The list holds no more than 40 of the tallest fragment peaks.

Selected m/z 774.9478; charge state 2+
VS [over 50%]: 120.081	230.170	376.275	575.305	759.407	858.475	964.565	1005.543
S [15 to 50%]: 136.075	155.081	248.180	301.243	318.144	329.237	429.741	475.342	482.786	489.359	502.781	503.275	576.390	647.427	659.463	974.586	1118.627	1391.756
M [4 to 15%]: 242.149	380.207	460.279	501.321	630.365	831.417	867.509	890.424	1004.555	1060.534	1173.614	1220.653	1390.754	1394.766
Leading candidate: (tmt)-VMDWEGLLK(tmt)
Conf.: high
Chemical formula: C66[13C]8H119N13[15N]2O18S | Theoretical neutral mass: 1547.8787 Da | Error: +1.5 ppm | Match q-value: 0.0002 | From protein: Peptide chain release factor 2 (prfB, A0A6P1ZCF1) | Protein positions: 67-75 | Taxon: Oceanidesulfovibrio marinus
Fragment matches: [(230.170, "cleaved tag"), (301.243, "a1"), (329.237, "b1"), (376.275, "y1"), (460.279, "b2"), (489.359, "y2"), (575.305, "b3"), (659.463, "y4"), (890.424, "b5"), (974.586, "y6"), (1060.534, "b7"), (1173.614, "b8"), (1220.653, "y8")]
Likely co-fragmented peptide: (tmt)-ATVEEVFLLQPGYATVK(tmt), charge 3, m/z 775.12; its peaks: y2 475.342, b3 501.321, y3 576.390, b4 630.365, y4 647.427, b5 759.407, b6 858.475, y6 867.509, y7 964.565, b7 1005.543, b8 1118.627

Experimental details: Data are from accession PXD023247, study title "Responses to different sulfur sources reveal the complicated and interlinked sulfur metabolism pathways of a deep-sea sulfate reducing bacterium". Source species: Oceanidesulfovibrio marinus. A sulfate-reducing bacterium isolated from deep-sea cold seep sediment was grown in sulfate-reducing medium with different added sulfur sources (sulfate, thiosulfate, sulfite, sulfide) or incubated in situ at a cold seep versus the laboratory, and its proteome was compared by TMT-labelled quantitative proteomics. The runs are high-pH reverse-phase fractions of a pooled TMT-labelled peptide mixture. Recorded for this sample: run type: fraction series; strain: CS1; material: cells. The digest was prepared with trypsin. Instrument = Q Exactive Plus; fragmentation = HCD.